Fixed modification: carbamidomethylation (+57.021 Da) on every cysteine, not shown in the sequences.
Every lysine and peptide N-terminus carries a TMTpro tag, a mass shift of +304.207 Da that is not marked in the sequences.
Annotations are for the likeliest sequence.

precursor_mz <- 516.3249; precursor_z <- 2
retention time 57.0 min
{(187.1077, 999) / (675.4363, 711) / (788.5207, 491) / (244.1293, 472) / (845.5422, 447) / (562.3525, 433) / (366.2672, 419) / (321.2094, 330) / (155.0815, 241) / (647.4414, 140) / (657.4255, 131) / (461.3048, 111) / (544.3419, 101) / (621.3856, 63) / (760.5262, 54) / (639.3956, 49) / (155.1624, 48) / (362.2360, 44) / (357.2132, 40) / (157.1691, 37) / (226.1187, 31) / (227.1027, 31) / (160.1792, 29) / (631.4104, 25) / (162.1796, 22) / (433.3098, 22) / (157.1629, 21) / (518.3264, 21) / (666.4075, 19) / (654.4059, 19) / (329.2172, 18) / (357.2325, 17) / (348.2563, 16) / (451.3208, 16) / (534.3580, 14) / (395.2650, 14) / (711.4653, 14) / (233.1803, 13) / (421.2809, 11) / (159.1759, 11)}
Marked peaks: y2 +PA (187.1077), y3 +G (244.1293), y4 +I (357.2132), b1 +G (362.2360), b2 +V (461.3048), b3 +T (562.3525), b4 +I (675.4363), b5 +I (788.5207), b6 +G (845.5422), y3-18 (226.1187), b3-18 (544.3419), b4-18 (657.4255), a2 (433.3098), a3 (534.3580), a4 (647.4414), a5 (760.5262), internal GP (155.0815)
Candidate: GVTIIGPA
Est. probability: 0.99
PTMs: only the fixed ones
Elemental formula: C41[13C]7H83N9[15N]2O13
Precursor error: +0.5 ppm
Backbone bonds with an ion: 6 of 7
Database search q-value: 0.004
Protein: ATP-citrate synthase (Acly, Q91V92)
Residues: 607-614
Organism: Mus musculus
Measured neutral mass: 1030.635 Da
Termini: one end was not made by the enzyme
Order not fixed by the main ion series: P7-A8

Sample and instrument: The sample derives from Mus musculus. Conditions of this sample: extract: streptavidin-enriched biotinylated proteins; fraction: fraction 6. The digest was prepared with trypsin. Fragmentation mode: HCD.